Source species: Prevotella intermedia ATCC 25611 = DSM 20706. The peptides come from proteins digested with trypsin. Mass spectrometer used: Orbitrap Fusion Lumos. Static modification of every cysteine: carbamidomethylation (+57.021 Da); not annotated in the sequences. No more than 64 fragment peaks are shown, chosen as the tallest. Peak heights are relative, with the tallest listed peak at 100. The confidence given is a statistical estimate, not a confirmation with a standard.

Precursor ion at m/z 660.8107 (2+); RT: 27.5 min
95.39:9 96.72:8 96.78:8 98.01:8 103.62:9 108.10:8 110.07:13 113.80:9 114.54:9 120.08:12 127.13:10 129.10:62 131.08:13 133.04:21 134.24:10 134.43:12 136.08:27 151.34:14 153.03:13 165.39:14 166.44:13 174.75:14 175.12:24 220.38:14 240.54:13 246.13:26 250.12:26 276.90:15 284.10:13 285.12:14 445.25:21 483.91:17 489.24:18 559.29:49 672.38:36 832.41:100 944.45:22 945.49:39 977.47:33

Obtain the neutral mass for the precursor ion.
Mass (neutral) 1319.607 Da, computed as (m/z − 1.00728) × 2.

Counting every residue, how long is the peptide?
13 residues in total.

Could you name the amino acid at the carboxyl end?
Arginine, R.

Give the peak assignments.
175.12 [y1+], 445.25 [y5+], 559.29 [y6+], 672.38 [y7+], 832.41 [y8+], 945.49 [y9+], 131.08 [a2+], 133.04 [immonium C(cam)]

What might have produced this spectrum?
GTGCICLNGAAAR
Chance of being right: 0.99
Runners-up: none in contention

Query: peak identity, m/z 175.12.
m/z 175.12 is y1+: the last residue (R), charge 1+.